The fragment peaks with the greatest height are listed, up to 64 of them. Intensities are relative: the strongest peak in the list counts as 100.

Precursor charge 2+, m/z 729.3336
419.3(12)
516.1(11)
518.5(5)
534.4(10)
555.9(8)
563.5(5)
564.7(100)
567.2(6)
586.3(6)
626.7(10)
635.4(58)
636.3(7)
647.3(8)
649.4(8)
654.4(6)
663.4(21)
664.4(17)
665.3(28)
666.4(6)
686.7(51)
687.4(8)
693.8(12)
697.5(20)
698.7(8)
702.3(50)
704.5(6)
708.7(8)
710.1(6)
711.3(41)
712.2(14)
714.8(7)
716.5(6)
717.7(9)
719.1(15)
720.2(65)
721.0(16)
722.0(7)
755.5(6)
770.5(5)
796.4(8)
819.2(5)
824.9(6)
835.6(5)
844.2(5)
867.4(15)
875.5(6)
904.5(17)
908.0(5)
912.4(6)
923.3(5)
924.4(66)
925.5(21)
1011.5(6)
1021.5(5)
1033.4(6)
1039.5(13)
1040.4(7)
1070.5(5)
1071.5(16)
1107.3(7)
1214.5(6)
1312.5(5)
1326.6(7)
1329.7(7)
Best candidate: MGPTFGAMM[+15.9949]VSGQK [fair]; alternatively MGPTFGAM[+15.9949]MVSGQK [speculative]
From protein: Thiamine thiazole synthase, chloroplastic (THI1, A0A8T2R0D7)
Organism: Ceratopteris richardii
Annotation, assuming the first: {"419.3": "y4", "518.5": "y5", "665.3": "y6", "796.4": "y7", "867.4": "y8", "924.4": "y9", "1071.5": "y10", "635.4": "y12++", "1326.6": "y13", "534.4": "b5", "1039.5": "b10", "647.3": "y6-H2O", "516.1": "b5-H2O", "1021.5": "b10-H2O", "912.4": "a9", "1011.5": "a10", "720.2": "precursor-H2O++", "666.4": "y6 isotope", "925.5": "y9 isotope", "1040.4": "b10 isotope"}

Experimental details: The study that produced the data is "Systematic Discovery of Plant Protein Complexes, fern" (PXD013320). The analysed material came from Ceratopteris richardii. Recorded for this sample: run type: fraction series; material: frond extract; extract: native extract, size exclusion chromatography. The enzyme used for digestion was trypsin. Instrument of acquisition: Orbitrap Fusion. Fragment m/z values are accurate only to about 0.5.